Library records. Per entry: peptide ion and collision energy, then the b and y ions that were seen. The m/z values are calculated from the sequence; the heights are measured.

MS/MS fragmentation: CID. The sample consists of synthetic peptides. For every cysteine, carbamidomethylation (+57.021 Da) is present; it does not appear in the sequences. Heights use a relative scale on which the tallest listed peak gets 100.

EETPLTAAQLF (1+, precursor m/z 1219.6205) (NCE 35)
(549.303, 1.00%) y5
(570.277, 1.00%) b5
(650.351, 9.00%) y6
(671.325, 3.00%) b6
(742.362, 12.00%) b7
(813.399, 18.99%) b8
(860.488, 30.00%) y8
(941.457, 33.01%) b9
(961.535, 11.00%) y9
(1054.542, 100.00%) b10

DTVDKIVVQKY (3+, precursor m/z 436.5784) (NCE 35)
(182.081, 22.53%) y1
(217.082, 19.71%) b2
(269.155, 16.91%) y4 2+
(310.176, 4.23%) y2
(318.689, 18.31%) y5 2+
(336.682, 12.67%) b6 2+
(375.231, 5.63%) y6 2+
(386.216, 21.13%) b7 2+
(496.792, 40.84%) y8 2+
(499.779, 19.71%) b9 2+
(537.303, 52.10%) y4
(546.327, 100.00%) y9 2+
(559.272, 5.63%) b5
(563.827, 14.09%) b10 2+
(636.372, 8.45%) y5
(672.356, 30.98%) b6
(771.425, 7.04%) b7

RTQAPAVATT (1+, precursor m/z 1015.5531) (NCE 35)
(386.215, 12.00%) b3
(457.252, 20.00%) b4
(554.305, 3.00%) b5
(559.309, 20.00%) y6
(625.342, 17.00%) b6
(630.346, 5.00%) y7
(724.410, 18.99%) b7
(758.404, 4.00%) y8
(795.447, 24.00%) b8
(859.452, 3.00%) y9
(896.495, 100.00%) b9

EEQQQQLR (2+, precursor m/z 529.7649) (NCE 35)
(175.119, 69.34%) y1
(259.092, 4.00%) b2
(272.664, 4.00%) y4 2+
(288.203, 83.98%) y2
(336.693, 5.33%) y5 2+
(387.151, 4.00%) b3
(400.722, 66.65%) y6 2+
(416.262, 97.31%) y3
(465.244, 9.33%) y7 2+
(515.210, 24.00%) b4
(544.320, 100.00%) y4
(643.268, 10.67%) b5
(672.379, 42.68%) y5
(771.327, 8.00%) b6
(800.437, 17.33%) y6
(884.411, 43.99%) b7
(929.480, 2.67%) y7

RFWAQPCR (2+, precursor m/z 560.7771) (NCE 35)
(175.119, 9.00%) y1
(304.177, 4.00%) b2
(335.150, 2.00%) y2
(345.180, 2.00%) b5 2+
(393.706, 1.00%) b6 2+
(432.202, 18.01%) y3
(473.721, 3.00%) b7 2+
(482.727, 3.00%) y7 2+
(490.256, 10.00%) b3
(631.298, 14.00%) y5
(689.352, 100.00%) b5
(786.405, 2.00%) b6
(817.377, 28.00%) y6
(946.435, 25.00%) b7
(964.446, 41.99%) y7

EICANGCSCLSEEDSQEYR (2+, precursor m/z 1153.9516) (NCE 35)
(338.182, 8.44%) y2
(403.165, 6.02%) b3
(467.225, 18.07%) y3
(474.202, 4.82%) b4
(588.245, 4.82%) b5
(595.283, 15.66%) y4
(628.276, 4.82%) y10 2+
(645.266, 7.23%) b6
(682.315, 31.32%) y5
(708.291, 2.41%) y11 2+
(751.807, 1.20%) y12 2+
(797.342, 49.39%) y6
(805.297, 2.41%) b7
(831.822, 3.61%) y13 2+
(860.333, 4.82%) y14 2+
(892.329, 1.20%) b8
(917.354, 16.87%) y15 2+
(926.385, 72.27%) y7
(952.873, 9.64%) y16 2+
(1032.888, 100.00%) y17 2+
(1052.359, 6.02%) b9
(1055.428, 50.59%) y8
(1089.430, 59.03%) y18 2+
(1142.460, 93.99%) y9
(1165.443, 2.41%) b10
(1252.475, 8.44%) b11
(1255.544, 38.55%) y10
(1381.518, 8.44%) b12
(1415.574, 28.91%) y11
(1502.606, 32.52%) y12
(1510.561, 10.85%) b13
(1625.588, 4.82%) b14
(1662.637, 16.87%) y13
(1712.620, 3.61%) b15
(1719.658, 45.78%) y14
(1833.701, 13.26%) y15
(1840.678, 13.26%) b16
(1904.739, 12.05%) y16
(1969.721, 3.61%) b17

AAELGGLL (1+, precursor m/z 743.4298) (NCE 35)
(272.124, 1.00%) b3
(385.208, 4.00%) b4
(442.230, 5.00%) b5
(472.313, 8.00%) y5
(499.251, 12.00%) b6
(601.356, 5.00%) y6
(612.335, 100.00%) b7

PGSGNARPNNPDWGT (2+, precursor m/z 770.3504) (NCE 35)
(363.166, 9.00%) y3
(413.178, 2.00%) b5
(426.210, 2.00%) b9 2+
(483.231, 6.00%) b10 2+
(484.215, 3.00%) b6
(531.757, 5.00%) b11 2+
(564.265, 1.00%) y10 2+
(575.246, 34.01%) y5
(589.271, 100.00%) b12 2+
(640.316, 37.01%) b7
(682.311, 81.01%) b13 2+
(689.289, 5.00%) y6
(693.313, 9.00%) y13 2+
(710.821, 39.99%) b14 2+
(721.824, 5.00%) y14 2+
(737.369, 2.00%) b8
(851.412, 10.00%) b9
(900.385, 21.00%) y8
(965.455, 64.01%) b10
(1056.486, 8.00%) y9
(1062.508, 2.00%) b11
(1127.523, 5.00%) y10
(1177.534, 60.01%) b12
(1241.566, 2.00%) y11
(1298.587, 2.00%) y12
(1363.614, 1.00%) b13
(1385.619, 2.00%) y13
(1442.641, 1.00%) y14